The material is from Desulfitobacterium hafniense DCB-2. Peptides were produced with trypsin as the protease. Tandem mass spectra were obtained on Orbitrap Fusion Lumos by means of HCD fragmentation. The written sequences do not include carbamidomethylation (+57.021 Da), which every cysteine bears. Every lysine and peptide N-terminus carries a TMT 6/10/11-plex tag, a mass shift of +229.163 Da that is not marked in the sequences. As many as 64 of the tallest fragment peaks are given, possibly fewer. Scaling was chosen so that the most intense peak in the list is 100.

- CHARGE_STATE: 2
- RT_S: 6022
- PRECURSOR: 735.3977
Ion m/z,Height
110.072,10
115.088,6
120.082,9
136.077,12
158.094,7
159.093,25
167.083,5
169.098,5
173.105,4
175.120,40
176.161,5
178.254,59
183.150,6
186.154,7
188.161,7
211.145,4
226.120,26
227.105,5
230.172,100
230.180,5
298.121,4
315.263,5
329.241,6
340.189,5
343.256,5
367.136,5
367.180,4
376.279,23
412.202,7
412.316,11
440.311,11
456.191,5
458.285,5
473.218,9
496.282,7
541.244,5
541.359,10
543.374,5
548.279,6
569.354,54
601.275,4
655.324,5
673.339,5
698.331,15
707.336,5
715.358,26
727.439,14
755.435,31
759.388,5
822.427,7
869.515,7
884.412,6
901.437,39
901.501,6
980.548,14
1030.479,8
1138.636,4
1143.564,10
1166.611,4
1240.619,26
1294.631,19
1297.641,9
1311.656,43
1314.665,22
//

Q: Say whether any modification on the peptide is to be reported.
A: None.

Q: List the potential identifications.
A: PLEWPQWER
Confidence: almost certain

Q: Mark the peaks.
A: y1-NH3 at 158.09 | W immonium at 159.09 | y1 at 175.12 | intact tag at 230.17 | WPQ internal at 412.20 | a2 at 412.32 | b2 at 440.31 | y3-NH3 at 473.22 | EWPQ internal at 541.24 | a3 at 541.36 | b3 at 569.35 | y4-NH3 at 601.28 | y5-NH3 at 698.33 | y5 at 715.36 | a4 at 727.44 | b4 at 755.44 | y6-NH3 at 884.41 | y6 at 901.44 | b6 at 980.55 | y7 at 1030.48 | y8 at 1143.56